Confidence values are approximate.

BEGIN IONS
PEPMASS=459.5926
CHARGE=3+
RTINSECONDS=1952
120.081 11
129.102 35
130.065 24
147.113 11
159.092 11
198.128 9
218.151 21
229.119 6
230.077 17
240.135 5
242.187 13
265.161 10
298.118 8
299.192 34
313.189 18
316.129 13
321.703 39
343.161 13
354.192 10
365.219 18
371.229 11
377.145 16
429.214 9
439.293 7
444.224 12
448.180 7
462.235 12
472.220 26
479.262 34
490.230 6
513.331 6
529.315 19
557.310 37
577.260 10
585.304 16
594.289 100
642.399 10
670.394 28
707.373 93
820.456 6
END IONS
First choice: LKEWILDNFAK (near certain, 99%)
Theoretical neutral mass: 1375.7500 Da
Intensity explained: 75%
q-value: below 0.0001
From protein: 3-hydroxy-3-methylglutaryl coenzyme A reductase (hmgA, Q6M131)
Species: Methanococcus maripaludis
Order taken from the database: L1-K2
Explained peaks: [(120.081, "F immonium"), (129.102, "y1-H2O"), (147.113, "y1"), (159.092, "W immonium"), (218.151, "y2"), (229.119, "internal-LD"), (230.077, "internal-DN"), (240.135, "y4²⁺"), (242.187, "b2"), (298.118, "internal-EW-H2O"), (316.129, "internal-EW"), (343.161, "internal-LDN"), (354.192, "y6²⁺"), (365.219, "y3"), (371.229, "b3"), (377.145, "internal-DNF"), (429.214, "internal-EWI"), (444.224, "internal-KEW"), (462.235, "y4-NH3"), (479.262, "y4"), (490.230, "internal-LDNF"), (529.315, "a4"), (557.310, "b4"), (577.260, "y5-NH3"), (594.289, "y5"), (642.399, "a5"), (670.394, "b5"), (707.373, "y6"), (820.456, "y7")]

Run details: The study's record names Nitratidesulfovibrio vulgaris str. Hildenborough and Methanococcus maripaludis S2. Experimental condition: treatment: monoculture; material: whole cells; medium: CCMA medium, anaerobic, 37 °C; time: stationary phase. The protease used was trypsin. The mass spectrometer used was Orbitrap Exploris 480, with HCD as the fragmentation method.